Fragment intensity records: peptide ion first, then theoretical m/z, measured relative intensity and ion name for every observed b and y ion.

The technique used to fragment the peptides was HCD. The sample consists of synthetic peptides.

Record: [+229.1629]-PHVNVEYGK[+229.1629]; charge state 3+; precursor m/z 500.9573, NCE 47
232.645 45 b2++
282.179 18 b3++
327.223 3 b1
339.200 47 b4++
376.276 12 y1
388.734 3 b5++
433.297 42 y2
464.282 100 b2
563.350 11 b3
596.361 19 y3
677.393 10 b4
725.403 6 y4
824.472 1 y5

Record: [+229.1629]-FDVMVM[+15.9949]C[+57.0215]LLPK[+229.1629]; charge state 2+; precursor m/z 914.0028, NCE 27
376.276 4 y1
377.239 6 b1
473.328 100 y2
492.266 23 b2
586.413 12 y3
591.334 12 b3
699.497 3 y4
722.374 10 b4
821.443 13 b5
859.527 6 y5
968.478 6 b6
1006.563 6 y6
1105.631 3 y7
1128.509 2 b7
1236.672 5 y8
1241.593 7 b8
1335.740 4 y9
1354.677 24 b9
1450.767 1 y10

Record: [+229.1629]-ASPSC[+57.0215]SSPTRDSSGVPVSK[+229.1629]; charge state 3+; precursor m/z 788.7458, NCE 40
301.207 43 b1
330.218 5 y4++
376.276 28 y1
388.239 45 b2
463.308 54 y2
485.292 2 b3
562.376 13 y3
572.324 9 b4
630.814 4 b10++
659.429 100 y4
688.327 11 b11++
729.909 6 y12++
732.355 12 b5
758.497 2 y5
773.425 5 y13++
775.359 3 b13++
803.870 14 b14++
815.519 7 y6
816.941 4 y14++
819.387 15 b6
853.404 11 b15++
901.931 4 b16++
902.551 5 y7
906.419 29 b7
951.465 5 b17++
988.999 16 y17++
1032.515 14 y18++
1375.647 3 b11
1545.843 2 y13
1549.711 2 b13
1606.733 3 b14
1705.801 4 b15

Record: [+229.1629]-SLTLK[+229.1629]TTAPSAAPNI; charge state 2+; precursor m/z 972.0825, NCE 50
132.102 6 y1
246.145 40 y2
317.202 92 b1
343.198 26 y3
430.286 60 b2
531.334 100 b3
602.389 33 b7++
637.908 16 b8++
644.418 40 b4
729.950 4 b10++
1001.676 16 b5
1102.724 5 b6
1203.771 2 b7

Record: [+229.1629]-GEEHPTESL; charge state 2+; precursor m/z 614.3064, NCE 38
110.071 13 immonium H
132.102 5 y1
219.134 7 y2
287.192 1 b1
341.672 38 b4++
342.172 13 y6++
348.177 3 y3
390.198 5 b5++
416.234 15 b2
440.722 22 b6++
449.224 2 y4
505.243 18 b7++
545.277 67 b3
546.277 34 y5
548.759 11 b8++
682.336 100 b4
683.336 38 y6

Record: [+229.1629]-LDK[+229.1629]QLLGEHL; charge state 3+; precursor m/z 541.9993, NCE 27
132.102 1 y1
269.161 28 y2
398.203 2 y3
455.225 6 y4
458.281 5 b2
472.302 6 b4++
528.845 15 b5++
568.309 2 y5
583.858 7 y8++
585.387 17 b6++
613.897 14 b7++
641.372 1 y9++
678.419 100 b8++
746.948 7 b9++

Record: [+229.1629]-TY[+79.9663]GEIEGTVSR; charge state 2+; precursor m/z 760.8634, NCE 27
175.119 43 y1
262.151 23 y2
331.218 19 b1
361.219 14 y3
462.267 8 y4
519.289 100 y5
574.248 9 b2
648.331 25 y6
873.396 27 b5
947.479 8 y9
1002.438 55 b6
1059.460 11 b7
1190.509 7 y10
1259.576 6 b9
1346.608 6 b10

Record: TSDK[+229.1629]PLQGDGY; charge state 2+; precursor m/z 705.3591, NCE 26
182.081 8 y1
189.087 3 b2
239.103 12 y2
379.716 3 b5++
411.151 6 y4
436.258 3 b6++
500.287 23 b7++
528.798 5 b8++
539.210 16 y5
553.806 6 y8++
586.311 29 b9++
614.822 33 b10++
654.835 3 y10++
661.372 100 b4
749.346 47 y7
758.425 6 b5
871.509 41 b6
999.567 46 b7
1056.589 6 b8
1106.604 4 y8
1171.616 4 b9
1221.631 4 y9

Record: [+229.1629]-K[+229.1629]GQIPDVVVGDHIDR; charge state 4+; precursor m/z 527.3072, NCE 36
175.119 10 y1
270.648 6 y4++
290.146 2 y2
328.162 2 y5++
356.672 5 y6++
386.758 10 b3++
403.230 5 y3
406.206 6 y7++
443.300 19 b4++
540.289 15 y4
549.340 100 b6++
598.874 45 b7++
648.408 18 b8++
655.316 4 y5
697.942 1 b9++
712.337 24 y6
772.508 1 b3
783.966 3 b11++
811.406 21 y7
885.592 2 b4
910.474 4 y8
1221.622 1 y11